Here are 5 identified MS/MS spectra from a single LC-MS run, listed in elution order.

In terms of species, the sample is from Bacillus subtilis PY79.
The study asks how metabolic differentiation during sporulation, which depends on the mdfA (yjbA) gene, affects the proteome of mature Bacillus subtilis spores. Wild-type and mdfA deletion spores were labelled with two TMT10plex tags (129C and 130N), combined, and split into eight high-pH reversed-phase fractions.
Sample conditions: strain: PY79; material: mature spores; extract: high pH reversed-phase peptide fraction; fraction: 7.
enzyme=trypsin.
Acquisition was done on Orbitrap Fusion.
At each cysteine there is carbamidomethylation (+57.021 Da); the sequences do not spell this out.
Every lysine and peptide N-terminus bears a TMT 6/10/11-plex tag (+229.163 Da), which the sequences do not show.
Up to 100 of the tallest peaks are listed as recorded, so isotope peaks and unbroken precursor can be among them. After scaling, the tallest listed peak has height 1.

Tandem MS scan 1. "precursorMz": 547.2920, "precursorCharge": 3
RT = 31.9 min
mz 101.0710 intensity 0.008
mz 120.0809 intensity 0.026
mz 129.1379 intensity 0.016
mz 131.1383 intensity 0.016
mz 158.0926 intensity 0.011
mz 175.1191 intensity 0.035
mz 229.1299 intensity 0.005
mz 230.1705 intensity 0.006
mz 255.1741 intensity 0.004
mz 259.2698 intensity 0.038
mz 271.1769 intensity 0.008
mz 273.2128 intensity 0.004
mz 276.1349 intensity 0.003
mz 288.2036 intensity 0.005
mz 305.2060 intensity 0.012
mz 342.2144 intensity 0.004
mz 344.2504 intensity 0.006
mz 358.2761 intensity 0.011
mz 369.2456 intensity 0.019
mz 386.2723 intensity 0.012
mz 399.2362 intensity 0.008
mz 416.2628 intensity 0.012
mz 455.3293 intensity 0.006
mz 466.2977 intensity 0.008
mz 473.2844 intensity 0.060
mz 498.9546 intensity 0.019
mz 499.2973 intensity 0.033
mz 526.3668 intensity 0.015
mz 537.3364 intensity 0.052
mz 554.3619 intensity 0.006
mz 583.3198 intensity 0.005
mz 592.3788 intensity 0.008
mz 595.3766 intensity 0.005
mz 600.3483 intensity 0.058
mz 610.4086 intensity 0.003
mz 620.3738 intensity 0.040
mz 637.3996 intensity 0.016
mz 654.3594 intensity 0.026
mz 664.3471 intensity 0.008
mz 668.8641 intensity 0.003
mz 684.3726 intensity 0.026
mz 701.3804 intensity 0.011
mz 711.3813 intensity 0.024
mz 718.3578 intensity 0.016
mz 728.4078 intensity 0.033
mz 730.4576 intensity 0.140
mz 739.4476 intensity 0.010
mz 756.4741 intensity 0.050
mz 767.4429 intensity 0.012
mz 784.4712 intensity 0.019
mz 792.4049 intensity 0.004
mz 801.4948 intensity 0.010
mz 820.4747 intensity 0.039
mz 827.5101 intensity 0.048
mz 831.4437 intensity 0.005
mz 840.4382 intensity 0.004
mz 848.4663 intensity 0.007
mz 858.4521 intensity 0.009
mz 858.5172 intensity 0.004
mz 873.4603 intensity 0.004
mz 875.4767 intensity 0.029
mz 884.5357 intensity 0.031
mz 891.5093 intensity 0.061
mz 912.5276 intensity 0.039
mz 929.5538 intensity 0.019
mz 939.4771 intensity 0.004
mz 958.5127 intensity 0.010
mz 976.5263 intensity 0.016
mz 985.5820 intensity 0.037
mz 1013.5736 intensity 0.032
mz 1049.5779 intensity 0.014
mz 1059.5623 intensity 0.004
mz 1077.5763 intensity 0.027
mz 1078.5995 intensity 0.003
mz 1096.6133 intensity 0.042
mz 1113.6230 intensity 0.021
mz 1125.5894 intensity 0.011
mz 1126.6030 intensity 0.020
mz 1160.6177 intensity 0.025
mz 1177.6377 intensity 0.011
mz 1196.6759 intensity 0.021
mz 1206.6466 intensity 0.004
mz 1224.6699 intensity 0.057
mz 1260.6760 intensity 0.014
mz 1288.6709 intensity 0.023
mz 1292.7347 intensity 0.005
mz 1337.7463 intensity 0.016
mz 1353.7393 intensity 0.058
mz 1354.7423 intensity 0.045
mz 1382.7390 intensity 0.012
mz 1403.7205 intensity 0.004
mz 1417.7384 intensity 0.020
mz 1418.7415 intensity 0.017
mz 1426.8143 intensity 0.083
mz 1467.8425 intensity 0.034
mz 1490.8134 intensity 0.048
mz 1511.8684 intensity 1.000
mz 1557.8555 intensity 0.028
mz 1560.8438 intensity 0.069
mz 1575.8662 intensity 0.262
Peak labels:
y1 +R: 175.1191
y2 +L: 288.2036
y3 +Q: 416.2628
y5 +TM(ox): 664.3471
y6 +Q: 792.4049
y7 +F: 939.4771
b1 +R: 386.2723
b3 +PA: 554.3619
b5 +M(ox)F: 848.4663
b6 +Q: 976.5263
b7 +T: 1077.5763
y1-NH3: 158.0926
y2-NH3: 271.1769
y3-NH3: 399.2362
y4-CH4SO: 499.2973
y5-CH4SO: 600.3483
y6-CH4SO: 728.4078
y7-CH4SO: 875.4767
b2-NH3: 466.2977
b3-NH3: 537.3364
b4-CH4SO: 637.3996
b4-NH3: 684.3726
b5-CH4SO: 784.4712
b5-NH3: 831.4437
b6-CH4SO: 912.5276
b6-H2O: 958.5127
b7-CH4SO: 1013.5736
b7-H2O: 1059.5623
b8-CH4SO: 1160.6177
b9-CH4SO: 1288.6709
a1: 358.2761
a2: 455.3293
a3: 526.3668
a5: 820.4747
a7: 1049.5779
imm(Q): 101.0710
imm(F): 120.0809
cleaved tag: 230.1705
tag reporter: 129.1379
tag reporter: 131.1383
Proposed peptides:
1. RPAM(ox)FQTM(ox)QLR | very likely

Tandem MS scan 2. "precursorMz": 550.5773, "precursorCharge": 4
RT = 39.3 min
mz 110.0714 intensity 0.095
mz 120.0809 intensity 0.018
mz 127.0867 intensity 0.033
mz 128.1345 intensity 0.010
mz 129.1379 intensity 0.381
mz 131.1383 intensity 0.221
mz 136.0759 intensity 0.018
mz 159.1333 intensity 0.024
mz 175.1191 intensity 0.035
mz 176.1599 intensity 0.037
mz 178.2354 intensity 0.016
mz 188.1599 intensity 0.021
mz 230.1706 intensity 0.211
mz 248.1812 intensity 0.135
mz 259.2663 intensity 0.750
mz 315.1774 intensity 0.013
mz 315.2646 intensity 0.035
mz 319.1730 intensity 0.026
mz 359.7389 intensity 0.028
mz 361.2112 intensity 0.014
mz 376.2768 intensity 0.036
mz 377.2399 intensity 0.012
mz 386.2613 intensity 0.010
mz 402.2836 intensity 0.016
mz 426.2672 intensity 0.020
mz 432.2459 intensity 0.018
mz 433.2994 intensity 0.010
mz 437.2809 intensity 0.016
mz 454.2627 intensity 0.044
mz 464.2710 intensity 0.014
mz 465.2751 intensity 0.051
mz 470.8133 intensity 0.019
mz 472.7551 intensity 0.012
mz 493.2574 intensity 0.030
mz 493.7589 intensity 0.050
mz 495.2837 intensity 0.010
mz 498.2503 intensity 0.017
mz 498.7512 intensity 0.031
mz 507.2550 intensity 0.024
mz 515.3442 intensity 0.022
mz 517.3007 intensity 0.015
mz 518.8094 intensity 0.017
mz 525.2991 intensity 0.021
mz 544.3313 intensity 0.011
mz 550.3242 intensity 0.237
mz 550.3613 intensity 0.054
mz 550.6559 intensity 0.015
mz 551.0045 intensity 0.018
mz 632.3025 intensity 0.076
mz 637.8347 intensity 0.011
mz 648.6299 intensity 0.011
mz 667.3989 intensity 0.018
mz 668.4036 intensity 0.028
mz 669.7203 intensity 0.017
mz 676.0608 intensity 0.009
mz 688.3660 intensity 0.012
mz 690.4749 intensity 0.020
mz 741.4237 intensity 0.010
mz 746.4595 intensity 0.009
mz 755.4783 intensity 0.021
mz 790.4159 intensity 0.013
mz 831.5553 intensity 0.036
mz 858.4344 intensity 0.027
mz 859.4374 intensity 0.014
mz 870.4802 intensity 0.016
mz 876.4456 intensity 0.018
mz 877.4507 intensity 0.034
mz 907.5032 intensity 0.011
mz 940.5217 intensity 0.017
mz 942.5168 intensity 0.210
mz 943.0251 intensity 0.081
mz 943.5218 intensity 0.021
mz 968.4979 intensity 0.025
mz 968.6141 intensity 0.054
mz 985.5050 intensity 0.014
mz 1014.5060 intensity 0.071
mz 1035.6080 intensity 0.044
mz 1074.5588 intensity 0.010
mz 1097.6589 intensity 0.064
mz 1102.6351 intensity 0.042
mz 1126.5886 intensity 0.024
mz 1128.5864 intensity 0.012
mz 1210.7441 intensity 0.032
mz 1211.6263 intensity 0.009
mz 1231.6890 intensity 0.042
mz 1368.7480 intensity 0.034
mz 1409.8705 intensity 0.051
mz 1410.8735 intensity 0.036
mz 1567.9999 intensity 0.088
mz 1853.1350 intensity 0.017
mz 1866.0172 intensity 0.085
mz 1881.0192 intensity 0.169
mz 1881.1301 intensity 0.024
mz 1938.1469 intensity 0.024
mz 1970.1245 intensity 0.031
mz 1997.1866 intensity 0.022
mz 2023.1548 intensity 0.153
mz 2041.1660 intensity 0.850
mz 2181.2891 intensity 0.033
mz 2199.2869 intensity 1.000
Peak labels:
y1 +R: 175.1191
y3 +GS: 319.1730
y6 +PSE: 632.3025
y7^2 +K: 495.2837
y8 +L: 1102.6351
y9 +E: 1231.6890
y10 +H: 1368.7480
y11^2 +L: 741.4237
b1 +M: 361.2112
b2^2 +K: 359.7389
b3 +L: 831.5553
b4 +H: 968.6141
b5 +E: 1097.6589
b6 +L: 1210.7441
b7 +K: 1567.9999
b10 +PSE: 1881.1301
b11 +G: 1938.1469
a2: 690.4749
a10: 1853.1350
precursor: 2199.2869
imm(H): 110.0714
cleaved tag: 230.1706
tag reporter: 128.1345
tag reporter: 129.1379
tag reporter: 131.1383
Proposed peptides:
1. MKLHELKPSEGSR | very likely

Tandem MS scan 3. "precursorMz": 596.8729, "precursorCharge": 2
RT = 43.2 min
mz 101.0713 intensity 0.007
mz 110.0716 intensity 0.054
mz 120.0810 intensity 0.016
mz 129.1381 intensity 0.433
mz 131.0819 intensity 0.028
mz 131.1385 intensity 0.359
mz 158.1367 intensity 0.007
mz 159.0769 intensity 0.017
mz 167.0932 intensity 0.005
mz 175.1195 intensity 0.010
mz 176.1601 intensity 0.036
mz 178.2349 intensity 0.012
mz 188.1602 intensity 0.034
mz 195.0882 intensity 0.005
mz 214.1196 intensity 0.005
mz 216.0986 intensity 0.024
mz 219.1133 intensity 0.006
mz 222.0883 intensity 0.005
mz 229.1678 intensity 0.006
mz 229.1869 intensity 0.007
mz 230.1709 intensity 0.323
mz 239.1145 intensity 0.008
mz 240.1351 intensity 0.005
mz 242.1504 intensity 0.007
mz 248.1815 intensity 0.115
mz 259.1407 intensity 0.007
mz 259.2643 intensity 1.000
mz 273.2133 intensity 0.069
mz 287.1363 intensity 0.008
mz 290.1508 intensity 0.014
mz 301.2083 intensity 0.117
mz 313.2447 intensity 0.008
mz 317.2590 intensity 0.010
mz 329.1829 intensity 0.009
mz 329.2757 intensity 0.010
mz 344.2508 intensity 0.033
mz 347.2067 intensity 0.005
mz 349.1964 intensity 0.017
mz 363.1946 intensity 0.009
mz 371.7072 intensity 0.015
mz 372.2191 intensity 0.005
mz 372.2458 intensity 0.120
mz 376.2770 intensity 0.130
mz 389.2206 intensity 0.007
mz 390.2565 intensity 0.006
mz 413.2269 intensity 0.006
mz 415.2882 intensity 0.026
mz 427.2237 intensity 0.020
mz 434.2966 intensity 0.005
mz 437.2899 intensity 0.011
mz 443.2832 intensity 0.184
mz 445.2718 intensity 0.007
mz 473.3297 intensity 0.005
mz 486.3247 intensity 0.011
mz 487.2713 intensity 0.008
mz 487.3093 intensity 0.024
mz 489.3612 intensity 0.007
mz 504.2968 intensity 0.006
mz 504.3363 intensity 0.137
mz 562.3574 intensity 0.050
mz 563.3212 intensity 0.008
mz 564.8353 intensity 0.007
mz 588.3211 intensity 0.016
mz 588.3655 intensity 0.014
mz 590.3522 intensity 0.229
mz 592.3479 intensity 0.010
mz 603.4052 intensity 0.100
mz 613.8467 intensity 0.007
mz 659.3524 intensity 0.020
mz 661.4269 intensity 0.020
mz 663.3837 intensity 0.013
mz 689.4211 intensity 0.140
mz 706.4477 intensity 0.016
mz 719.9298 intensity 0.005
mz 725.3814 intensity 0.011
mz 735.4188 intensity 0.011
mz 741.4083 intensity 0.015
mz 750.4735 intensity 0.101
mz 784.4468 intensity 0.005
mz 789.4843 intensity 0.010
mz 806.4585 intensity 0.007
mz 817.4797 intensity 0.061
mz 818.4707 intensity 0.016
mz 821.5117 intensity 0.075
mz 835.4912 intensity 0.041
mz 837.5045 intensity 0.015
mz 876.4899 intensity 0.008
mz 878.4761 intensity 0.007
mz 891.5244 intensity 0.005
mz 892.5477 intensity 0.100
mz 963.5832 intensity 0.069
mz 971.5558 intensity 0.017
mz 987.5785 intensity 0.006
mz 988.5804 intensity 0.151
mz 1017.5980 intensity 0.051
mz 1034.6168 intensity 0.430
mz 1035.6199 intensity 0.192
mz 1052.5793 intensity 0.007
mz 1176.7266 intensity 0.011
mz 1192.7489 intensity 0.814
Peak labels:
y1 +K: 376.2770
y2 +Q: 504.3363
y3 +V: 603.4052
y4 +F: 750.4735
y5 +A: 821.5117
y6 +A: 892.5477
b1 +A: 301.2083
b2 +A: 372.2458
b3 +A: 443.2832
b4 +F: 590.3522
b5 +V: 689.4211
b6 +Q: 817.4797
y2-H2O: 486.3247
y2-NH3: 487.3093
a1: 273.2133
a2: 344.2508
a3: 415.2882
a4: 562.3574
a5: 661.4269
a6: 789.4843
precursor-NH3^2: 588.3655
precursor: 1192.7489
internal AAF: 290.1508
internal AAFV: 389.2206
imm(Q): 101.0713
imm(F): 120.0810
cleaved tag: 230.1709
tag reporter: 129.1381
tag reporter: 131.1385
Proposed peptides:
1. AAAFVQK | very likely

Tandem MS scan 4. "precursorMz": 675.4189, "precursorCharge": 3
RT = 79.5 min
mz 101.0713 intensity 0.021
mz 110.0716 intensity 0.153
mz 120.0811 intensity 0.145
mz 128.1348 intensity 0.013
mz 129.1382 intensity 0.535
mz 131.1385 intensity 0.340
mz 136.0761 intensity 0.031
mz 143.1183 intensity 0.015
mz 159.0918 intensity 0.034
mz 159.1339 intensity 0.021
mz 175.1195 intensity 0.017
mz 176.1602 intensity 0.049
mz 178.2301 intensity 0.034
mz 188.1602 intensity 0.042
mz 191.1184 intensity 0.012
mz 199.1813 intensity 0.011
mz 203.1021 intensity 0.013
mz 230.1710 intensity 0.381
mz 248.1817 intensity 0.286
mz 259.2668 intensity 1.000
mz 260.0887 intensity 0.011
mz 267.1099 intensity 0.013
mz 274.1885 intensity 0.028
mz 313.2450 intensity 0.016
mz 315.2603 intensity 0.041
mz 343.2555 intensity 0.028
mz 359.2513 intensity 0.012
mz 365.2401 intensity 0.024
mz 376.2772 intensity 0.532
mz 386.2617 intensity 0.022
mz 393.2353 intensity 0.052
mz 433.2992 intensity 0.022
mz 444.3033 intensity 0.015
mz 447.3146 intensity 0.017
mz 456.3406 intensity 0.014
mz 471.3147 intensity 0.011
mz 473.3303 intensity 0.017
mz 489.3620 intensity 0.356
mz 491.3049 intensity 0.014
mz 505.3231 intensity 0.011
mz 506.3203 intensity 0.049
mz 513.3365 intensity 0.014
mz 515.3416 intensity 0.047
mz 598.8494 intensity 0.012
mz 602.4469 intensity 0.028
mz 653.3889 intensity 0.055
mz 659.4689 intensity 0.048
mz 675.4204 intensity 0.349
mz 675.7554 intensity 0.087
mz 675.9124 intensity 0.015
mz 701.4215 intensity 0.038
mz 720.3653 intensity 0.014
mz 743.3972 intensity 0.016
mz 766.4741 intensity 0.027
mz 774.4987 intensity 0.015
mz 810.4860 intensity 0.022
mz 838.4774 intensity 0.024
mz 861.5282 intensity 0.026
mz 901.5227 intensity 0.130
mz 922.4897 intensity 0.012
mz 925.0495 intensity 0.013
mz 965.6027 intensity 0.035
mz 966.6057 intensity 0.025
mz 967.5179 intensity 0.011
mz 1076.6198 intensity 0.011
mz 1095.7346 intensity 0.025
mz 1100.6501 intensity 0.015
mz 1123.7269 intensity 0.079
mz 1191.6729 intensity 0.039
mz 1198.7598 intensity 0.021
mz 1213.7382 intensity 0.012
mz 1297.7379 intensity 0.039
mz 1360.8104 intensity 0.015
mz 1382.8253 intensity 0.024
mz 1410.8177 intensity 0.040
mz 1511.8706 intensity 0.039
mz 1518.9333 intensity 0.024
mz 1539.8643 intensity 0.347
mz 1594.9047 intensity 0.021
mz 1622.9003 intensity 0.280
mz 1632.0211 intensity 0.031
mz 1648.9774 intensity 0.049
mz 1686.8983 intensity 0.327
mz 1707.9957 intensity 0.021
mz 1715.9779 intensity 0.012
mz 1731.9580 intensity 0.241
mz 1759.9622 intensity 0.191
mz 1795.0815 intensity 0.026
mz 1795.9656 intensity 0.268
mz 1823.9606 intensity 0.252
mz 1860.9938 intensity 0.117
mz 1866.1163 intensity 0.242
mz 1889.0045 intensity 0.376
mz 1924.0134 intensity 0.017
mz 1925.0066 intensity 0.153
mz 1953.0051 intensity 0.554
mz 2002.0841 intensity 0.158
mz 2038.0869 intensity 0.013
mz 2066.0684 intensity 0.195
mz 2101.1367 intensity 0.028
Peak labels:
y1 +K: 376.2772
y2 +D: 491.3049
y6: 901.5227
y9 +FIK: 1518.9333
y10 +L: 1632.0211
b1 +Y: 393.2353
b2 +L: 506.3203
b3 +F: 653.3889
b4 +I: 766.4741
b5 +K: 1123.7269
b10: 1648.9774
y1-NH3: 359.2513
a1: 365.2401
a5: 1095.7346
precursor^3: 675.4204
imm(F): 120.0811
imm(Y): 136.0761
cleaved tag: 230.1710
tag reporter: 128.1348
tag reporter: 129.1382
tag reporter: 131.1385
precursor^3 iso1: 675.7554
Proposed peptides:
1. YLFIKPEALDK | very likely

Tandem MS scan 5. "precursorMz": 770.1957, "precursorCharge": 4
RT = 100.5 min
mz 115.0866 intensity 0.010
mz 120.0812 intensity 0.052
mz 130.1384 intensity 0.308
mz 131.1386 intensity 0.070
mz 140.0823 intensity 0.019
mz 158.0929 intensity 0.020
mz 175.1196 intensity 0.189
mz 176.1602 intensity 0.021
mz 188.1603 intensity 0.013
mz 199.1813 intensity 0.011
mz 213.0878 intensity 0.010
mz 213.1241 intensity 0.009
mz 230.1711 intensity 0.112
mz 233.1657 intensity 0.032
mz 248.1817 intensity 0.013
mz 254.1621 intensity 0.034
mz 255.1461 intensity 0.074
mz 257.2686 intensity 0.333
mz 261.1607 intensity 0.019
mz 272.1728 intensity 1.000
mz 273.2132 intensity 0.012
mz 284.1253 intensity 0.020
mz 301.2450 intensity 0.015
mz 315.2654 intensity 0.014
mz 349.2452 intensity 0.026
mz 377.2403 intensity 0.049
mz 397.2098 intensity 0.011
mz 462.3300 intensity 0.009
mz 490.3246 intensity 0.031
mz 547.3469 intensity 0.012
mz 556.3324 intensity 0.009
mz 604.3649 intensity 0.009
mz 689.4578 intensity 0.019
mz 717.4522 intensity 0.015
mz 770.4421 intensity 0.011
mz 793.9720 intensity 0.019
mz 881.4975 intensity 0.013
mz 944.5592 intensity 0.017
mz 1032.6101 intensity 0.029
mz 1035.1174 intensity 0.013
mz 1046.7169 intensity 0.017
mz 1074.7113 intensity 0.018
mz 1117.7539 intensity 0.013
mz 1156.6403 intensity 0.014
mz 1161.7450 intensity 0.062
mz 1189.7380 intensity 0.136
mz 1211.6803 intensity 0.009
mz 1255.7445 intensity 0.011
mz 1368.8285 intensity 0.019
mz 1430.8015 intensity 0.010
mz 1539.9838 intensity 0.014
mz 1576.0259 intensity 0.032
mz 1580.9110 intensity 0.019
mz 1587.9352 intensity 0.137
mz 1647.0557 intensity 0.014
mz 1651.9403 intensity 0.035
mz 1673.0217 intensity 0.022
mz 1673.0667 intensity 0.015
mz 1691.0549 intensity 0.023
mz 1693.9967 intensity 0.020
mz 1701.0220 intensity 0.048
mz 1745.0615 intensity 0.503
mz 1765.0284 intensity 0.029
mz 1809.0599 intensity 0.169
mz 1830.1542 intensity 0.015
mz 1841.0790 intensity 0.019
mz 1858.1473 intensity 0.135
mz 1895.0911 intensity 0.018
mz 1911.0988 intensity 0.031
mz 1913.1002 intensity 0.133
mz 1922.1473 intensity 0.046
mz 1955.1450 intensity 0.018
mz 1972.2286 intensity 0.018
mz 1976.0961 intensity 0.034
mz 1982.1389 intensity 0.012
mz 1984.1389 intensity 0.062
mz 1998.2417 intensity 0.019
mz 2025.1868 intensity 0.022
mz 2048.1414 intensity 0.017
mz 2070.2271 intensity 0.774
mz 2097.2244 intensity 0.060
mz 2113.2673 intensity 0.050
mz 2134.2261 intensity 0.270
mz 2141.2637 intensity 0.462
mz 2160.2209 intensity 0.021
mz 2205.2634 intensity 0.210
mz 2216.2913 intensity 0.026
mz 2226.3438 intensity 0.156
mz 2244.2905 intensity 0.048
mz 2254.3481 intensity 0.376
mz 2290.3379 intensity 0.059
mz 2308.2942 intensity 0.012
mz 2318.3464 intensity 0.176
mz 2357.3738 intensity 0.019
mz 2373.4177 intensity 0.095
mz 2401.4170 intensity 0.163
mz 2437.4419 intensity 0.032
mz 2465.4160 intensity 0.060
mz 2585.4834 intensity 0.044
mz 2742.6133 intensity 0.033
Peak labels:
y1 +R: 175.1196
y2 +P: 272.1728
y8: 944.5592
y10 +PD: 1156.6403
b1 +F: 377.2403
b2 +L: 490.3246
b3 +G: 547.3469
b4 +G: 604.3649
b5 +I: 717.4522
b6 +K: 1074.7113
b7 +D: 1189.7380
b10 +M(ox)KD: 1809.0599
b11 +L: 1922.1473
b13 +PD: 2134.2261
b14 +A: 2205.2634
b15 +L: 2318.3464
b16 +F: 2465.4160
y1-NH3: 158.0929
y2-H2O: 254.1621
y2-NH3: 255.1461
b10-CH4SO: 1745.0615
b11-CH4SO: 1858.1473
b13-CH4SO: 2070.2271
b14-CH4SO: 2141.2637
b15-CH4SO: 2254.3481
b16-CH4SO: 2401.4170
b19-CH4SO: 2742.6133
a1: 349.2452
a2: 462.3300
a5: 689.4578
a6: 1046.7169
a7: 1161.7450
internal PDA: 284.1253
internal LPDA: 397.2098
imm(F): 120.0812
cleaved tag: 230.1711
tag reporter: 130.1384
tag reporter: 131.1386
Proposed peptides:
1. FLGGIKDM(ox)KDLPDALFIIDPR | near certain